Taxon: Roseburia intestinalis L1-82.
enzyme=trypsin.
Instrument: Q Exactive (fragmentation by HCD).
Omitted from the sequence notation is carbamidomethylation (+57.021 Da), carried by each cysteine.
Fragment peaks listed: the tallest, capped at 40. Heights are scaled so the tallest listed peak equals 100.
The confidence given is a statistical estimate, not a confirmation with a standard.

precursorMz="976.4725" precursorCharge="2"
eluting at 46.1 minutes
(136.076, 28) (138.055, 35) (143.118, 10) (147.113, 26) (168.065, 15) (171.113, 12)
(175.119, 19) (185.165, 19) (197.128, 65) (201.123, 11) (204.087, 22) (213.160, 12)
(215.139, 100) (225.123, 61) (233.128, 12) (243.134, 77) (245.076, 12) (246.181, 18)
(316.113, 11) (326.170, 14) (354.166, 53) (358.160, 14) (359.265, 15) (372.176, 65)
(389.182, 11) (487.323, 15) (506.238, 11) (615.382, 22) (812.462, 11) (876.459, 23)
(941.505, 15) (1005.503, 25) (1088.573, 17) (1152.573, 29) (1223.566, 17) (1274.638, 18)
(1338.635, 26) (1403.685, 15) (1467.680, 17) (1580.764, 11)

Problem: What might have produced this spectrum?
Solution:
- EIELEDAFENM(+15.99)GAQLVK (prob. 99%)

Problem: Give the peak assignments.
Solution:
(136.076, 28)[n/a] (138.055, 35)[n/a] (143.118, 10)[n/a] (147.113, 26)[y1+] (168.065, 15)[n/a] (171.113, 12)[n/a]
(175.119, 19)[n/a] (185.165, 19)[internal LV-CO] (197.128, 65)[n/a] (201.123, 11)[n/a] (204.087, 22)[n/a] (213.160, 12)[internal LV]
(215.139, 100)[a2+] (225.123, 61)[b2-H2O+] (233.128, 12)[n/a] (243.134, 77)[b2+] (245.076, 12)[internal ED] (246.181, 18)[y2+]
(316.113, 11)[internal EDA] (326.170, 14)[n/a] (354.166, 53)[b3-H2O+] (358.160, 14)[internal LED] (359.265, 15)[y3+] (372.176, 65)[b3+]
(389.182, 11)[n/a] (487.323, 15)[y4+] (506.238, 11)[n/a] (615.382, 22)[y6+] (812.462, 11)[y8-CH4SO+] (876.459, 23)[y8+]
(941.505, 15)[y9-CH4SO+] (1005.503, 25)[y9+] (1088.573, 17)[y10-CH4SO+] (1152.573, 29)[y10+] (1223.566, 17)[n/a] (1274.638, 18)[y12-CH4SO+]
(1338.635, 26)[y12+] (1403.685, 15)[y13-CH4SO+] (1467.680, 17)[y13+] (1580.764, 11)[y14+]

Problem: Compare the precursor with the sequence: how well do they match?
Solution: m/z (calc) = 976.4695; error = +3.1 ppm.

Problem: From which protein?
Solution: Chaperonin GroEL (groL, A0AAQ2Z755), residues 58 to 74 (not unique: other genes encoding it, 1).